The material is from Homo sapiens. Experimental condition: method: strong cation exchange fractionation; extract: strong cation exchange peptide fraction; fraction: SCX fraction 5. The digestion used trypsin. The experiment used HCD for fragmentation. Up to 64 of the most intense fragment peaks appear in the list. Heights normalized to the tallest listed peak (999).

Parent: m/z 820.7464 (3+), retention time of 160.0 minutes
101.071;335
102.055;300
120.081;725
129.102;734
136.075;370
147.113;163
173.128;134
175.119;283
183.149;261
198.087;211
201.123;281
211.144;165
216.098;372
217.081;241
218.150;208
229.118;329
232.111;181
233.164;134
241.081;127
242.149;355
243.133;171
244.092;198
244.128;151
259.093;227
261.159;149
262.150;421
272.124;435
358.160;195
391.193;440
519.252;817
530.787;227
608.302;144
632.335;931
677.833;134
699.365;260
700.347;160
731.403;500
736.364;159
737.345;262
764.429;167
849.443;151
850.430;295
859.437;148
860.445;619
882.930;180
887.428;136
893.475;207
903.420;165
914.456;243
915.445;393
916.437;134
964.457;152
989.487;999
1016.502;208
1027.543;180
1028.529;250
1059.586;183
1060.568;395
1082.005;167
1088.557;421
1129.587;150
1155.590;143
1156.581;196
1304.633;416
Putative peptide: KLENDVSQLQSEVEEVIQESR isolated at M+1
Reliability: probable
Alternatives: -
Modified residues: none; Explained intensity: 41%; Organism: Homo sapiens; Neutral mass: 2459.217 Da (M+1 peak)
Identified fragments:
101.071;335 <imm Q>
102.055;300 <imm E>
120.081;725 <unassigned>
129.102;734 <unassigned>
136.075;370 <unassigned>
147.113;163 <unassigned>
173.128;134 <unassigned>
175.119;283 <y1>
183.149;261 <unassigned>
198.087;211 <unassigned>
201.123;281 <unassigned>
211.144;165 <unassigned>
216.098;372 <unassigned>
217.081;241 <unassigned>
218.150;208 <unassigned>
229.118;329 <unassigned>
232.111;181 <unassigned>
233.164;134 <unassigned>
241.081;127 <unassigned>
242.149;355 <unassigned>
243.133;171 <unassigned>
244.092;198 <unassigned>
244.128;151 <unassigned>
259.093;227 <unassigned>
261.159;149 <unassigned>
262.150;421 <y2>
272.124;435 <unassigned>
358.160;195 <internal-EVE>
391.193;440 <y3>
519.252;817 <y4>
530.787;227 <unassigned>
608.302;144 <unassigned>
632.335;931 <y5>
677.833;134 <b12-NH3 2+>
699.365;260 <b6>
700.347;160 <unassigned>
731.403;500 <y6>
736.364;159 <unassigned>
737.345;262 <unassigned>
764.429;167 <unassigned>
849.443;151 <unassigned>
850.430;295 <unassigned>
859.437;148 <unassigned>
860.445;619 <y7>
882.930;180 <unassigned>
887.428;136 <unassigned>
893.475;207 <unassigned>
903.420;165 <unassigned>
914.456;243 <b8>
915.445;393 <unassigned>
916.437;134 <unassigned>
964.457;152 <unassigned>
989.487;999 <y8>
1016.502;208 <unassigned>
1027.543;180 <b9>
1028.529;250 <unassigned>
1059.586;183 <unassigned>
1060.568;395 <unassigned>
1082.005;167 <unassigned>
1088.557;421 <y9>
1129.587;150 <unassigned>
1155.590;143 <b10>
1156.581;196 <unassigned>
1304.633;416 <y11>